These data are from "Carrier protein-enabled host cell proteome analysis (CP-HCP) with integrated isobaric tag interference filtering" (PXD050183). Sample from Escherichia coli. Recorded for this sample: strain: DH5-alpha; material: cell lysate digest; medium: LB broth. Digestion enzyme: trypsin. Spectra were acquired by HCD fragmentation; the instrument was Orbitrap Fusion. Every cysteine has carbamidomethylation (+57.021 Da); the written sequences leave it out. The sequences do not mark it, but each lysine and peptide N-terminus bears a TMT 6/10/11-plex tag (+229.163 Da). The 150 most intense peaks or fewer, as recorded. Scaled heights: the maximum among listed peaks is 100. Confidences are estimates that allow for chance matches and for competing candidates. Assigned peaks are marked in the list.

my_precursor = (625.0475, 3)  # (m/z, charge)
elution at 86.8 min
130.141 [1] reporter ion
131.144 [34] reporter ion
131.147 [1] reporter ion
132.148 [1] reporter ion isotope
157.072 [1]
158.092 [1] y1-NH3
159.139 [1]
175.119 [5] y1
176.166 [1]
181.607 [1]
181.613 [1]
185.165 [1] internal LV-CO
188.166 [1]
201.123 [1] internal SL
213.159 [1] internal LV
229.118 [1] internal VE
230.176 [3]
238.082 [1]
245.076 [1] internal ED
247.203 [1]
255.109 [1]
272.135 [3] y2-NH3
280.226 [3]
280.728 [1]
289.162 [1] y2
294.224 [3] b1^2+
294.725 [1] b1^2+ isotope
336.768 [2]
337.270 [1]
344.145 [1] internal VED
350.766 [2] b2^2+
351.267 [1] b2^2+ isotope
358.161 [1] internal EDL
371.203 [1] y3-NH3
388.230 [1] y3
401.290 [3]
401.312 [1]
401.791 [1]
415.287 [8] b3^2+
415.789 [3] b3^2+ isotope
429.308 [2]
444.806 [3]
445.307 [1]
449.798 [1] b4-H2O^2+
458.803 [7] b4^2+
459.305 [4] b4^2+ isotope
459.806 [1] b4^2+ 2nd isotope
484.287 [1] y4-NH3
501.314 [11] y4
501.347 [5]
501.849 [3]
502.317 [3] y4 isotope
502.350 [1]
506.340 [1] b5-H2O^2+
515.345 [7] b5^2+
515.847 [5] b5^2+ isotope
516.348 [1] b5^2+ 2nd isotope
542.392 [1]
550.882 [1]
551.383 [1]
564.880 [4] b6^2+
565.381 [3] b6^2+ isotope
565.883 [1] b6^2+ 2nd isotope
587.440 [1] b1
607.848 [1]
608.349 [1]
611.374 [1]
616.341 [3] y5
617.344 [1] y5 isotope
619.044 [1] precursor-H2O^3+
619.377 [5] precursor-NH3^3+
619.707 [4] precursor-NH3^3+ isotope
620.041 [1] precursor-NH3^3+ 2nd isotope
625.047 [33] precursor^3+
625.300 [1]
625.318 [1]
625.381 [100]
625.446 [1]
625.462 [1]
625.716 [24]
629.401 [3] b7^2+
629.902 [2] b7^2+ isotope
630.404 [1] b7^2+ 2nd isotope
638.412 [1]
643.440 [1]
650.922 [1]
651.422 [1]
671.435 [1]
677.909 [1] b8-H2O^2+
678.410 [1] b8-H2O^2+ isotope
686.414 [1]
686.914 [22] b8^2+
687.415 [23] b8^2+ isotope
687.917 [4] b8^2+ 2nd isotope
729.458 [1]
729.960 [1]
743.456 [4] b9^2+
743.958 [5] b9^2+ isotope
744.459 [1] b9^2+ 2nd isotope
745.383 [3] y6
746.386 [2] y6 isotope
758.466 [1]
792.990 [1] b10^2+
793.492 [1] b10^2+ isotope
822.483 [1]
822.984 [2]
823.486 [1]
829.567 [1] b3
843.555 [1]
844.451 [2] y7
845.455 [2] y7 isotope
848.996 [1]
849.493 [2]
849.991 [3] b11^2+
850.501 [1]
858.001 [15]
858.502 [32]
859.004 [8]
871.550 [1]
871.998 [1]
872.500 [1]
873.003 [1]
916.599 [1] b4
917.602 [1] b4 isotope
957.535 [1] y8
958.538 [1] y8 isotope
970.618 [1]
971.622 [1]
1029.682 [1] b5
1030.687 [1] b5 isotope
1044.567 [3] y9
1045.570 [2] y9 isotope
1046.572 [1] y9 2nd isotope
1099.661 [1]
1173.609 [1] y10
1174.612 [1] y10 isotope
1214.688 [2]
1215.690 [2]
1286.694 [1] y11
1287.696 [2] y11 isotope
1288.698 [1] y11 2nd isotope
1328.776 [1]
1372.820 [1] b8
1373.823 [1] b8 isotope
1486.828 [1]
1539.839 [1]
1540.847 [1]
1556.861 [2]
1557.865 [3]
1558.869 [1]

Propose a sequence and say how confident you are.
1. KLESLVEDLVNR (prob. 99%)